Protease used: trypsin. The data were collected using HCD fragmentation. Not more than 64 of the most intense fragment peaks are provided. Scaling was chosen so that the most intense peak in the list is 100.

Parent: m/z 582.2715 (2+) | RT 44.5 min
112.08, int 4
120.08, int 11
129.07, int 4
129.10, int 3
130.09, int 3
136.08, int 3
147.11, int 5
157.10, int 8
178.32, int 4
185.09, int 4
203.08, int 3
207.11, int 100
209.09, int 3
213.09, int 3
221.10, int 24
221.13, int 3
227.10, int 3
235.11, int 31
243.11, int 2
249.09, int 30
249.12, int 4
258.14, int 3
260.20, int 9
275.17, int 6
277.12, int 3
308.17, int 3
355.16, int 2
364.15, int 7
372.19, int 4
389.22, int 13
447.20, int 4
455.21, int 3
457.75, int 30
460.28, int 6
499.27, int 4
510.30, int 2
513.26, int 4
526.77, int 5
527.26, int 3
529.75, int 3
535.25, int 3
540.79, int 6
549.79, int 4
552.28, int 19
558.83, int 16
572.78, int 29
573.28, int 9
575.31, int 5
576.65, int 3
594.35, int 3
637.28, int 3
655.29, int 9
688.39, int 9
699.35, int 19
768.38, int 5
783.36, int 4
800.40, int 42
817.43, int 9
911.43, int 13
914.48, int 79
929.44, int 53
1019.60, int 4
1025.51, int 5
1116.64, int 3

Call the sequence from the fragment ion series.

The precursor has m/z 582.2715 and charge 2+, which gives a neutral mass of 1162.528 Da.

We read the y series from the C-terminus, starting from water plus a proton (19.018):
y1 147.11: +128.09 = K
y2 275.17: +128.06 = Q
y3 389.22: +114.05 = N
y4 552.28: +163.06 = Y
y5 699.35: +147.07 = F
y6 800.40: +101.05 = T
y7 929.44: +129.04 = E
Last y -> MH+ (whole peptide): 234.10 = a gap, perhaps A + Y, or F + S, or H + P

b ions read from the N-terminal end; the starting point is a proton (1.007):
b2 235.11: +234.10 = a gap, perhaps A + Y, or F + S, or H + P
b3 364.15: +129.04 = E

Sequence with mass gaps: [234.10]ETFYNQK.

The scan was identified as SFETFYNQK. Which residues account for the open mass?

234.10: SF, 234.100 by calculation
Calculated mass 1162.529 Da; observed 1162.528 Da.

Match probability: 0.99
Matched peaks: a2 207.11 | y7 929.44 | y6 800.40 | b2 235.11 | y5 699.35 | y4 552.28 | y7-H2O 911.43 | y3 389.22 | imm F 120.08 | b3 364.15 | y2 275.17 | y1 147.11 | y3-NH3 372.19 | internal TF 249.12 | y1-H2O 129.10 | y4-NH3 535.25 | y2-NH3 258.14 | y1-NH3 130.09 | y8-H2O++ 529.75 | internal FE 277.12 | imm Y 136.08 | internal TF-CO 221.13 | internal NQ 243.11
Looks chimeric with: M[Oxidation]TPELDAEIK [z=2] - b2 249.09 | y2 260.20 | y4 460.28 | y5 575.31 | y6 688.39 | y7 817.43 | y8 914.48